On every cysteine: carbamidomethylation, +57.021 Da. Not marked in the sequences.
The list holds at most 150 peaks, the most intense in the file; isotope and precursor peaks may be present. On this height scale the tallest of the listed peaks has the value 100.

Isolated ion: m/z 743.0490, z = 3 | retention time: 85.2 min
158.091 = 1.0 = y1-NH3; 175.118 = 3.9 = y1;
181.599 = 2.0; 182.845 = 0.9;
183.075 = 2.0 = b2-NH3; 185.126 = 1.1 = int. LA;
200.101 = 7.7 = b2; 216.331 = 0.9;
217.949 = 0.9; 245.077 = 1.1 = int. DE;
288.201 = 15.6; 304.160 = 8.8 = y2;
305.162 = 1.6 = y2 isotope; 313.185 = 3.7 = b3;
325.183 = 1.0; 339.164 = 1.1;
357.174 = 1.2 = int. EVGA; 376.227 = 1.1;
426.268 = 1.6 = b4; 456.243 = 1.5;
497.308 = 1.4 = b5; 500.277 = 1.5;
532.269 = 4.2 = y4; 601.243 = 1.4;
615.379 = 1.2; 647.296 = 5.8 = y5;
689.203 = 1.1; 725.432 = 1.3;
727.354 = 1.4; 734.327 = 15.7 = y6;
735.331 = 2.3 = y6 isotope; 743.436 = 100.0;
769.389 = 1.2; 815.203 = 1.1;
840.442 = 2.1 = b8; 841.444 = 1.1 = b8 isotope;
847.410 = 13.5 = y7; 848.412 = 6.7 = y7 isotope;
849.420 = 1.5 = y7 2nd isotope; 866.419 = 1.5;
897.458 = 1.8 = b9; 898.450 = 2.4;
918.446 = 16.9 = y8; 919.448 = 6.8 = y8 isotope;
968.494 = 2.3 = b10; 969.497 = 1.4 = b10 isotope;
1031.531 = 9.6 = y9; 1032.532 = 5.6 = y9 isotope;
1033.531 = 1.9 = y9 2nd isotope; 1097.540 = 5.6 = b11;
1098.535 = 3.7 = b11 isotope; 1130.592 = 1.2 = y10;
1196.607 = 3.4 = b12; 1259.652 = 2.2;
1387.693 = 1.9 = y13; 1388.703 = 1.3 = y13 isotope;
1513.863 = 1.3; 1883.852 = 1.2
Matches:
* AQILADEVGAEVIALSDIDER	99%
PTMs: none | Formula: C95H159N25O36 | Mass error: -5.7 ppm | Explained intensity: 51% | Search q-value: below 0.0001 | Observed mass: 2226.125 Da | Order taken from the database: A1-Q2, D6-V8, I18-D19

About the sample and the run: The protease here was trypsin. The instrument in this experiment was Orbitrap Fusion Lumos; ions were fragmented by HCD.